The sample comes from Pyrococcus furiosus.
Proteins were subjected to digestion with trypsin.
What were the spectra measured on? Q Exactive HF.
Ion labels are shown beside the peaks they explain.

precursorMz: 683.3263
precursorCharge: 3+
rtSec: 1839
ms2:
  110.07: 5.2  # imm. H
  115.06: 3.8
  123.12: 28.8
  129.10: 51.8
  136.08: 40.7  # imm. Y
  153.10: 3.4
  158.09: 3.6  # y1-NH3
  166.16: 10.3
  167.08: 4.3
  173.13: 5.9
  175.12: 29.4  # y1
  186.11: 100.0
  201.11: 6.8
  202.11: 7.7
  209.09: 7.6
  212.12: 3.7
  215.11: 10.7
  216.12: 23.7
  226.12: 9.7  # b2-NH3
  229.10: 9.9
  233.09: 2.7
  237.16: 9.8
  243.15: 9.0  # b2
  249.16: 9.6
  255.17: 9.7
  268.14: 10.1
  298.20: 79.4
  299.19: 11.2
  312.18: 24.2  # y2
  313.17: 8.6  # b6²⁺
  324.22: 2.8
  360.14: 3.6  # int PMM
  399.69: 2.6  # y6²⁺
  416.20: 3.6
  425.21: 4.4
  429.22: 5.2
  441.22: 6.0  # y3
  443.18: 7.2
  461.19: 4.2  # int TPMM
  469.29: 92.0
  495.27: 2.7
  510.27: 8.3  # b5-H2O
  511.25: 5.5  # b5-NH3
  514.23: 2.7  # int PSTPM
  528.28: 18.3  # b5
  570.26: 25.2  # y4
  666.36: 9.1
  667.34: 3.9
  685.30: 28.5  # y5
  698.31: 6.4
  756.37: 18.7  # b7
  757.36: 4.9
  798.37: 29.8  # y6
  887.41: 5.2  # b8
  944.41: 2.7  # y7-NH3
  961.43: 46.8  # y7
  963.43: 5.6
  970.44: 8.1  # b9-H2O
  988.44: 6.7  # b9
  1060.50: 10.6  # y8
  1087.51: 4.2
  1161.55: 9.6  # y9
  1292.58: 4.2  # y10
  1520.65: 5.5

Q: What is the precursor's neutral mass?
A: The neutral mass is 2046.957 Da, from (m/z − 1.00728) × 3.

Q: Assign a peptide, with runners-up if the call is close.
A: KNPSTPMMTVYLDEEHR
Certainty: very strong, 99%
Lower-ranked matches: none in contention

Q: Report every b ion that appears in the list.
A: b2, b5, b6, b7, b8 and b9.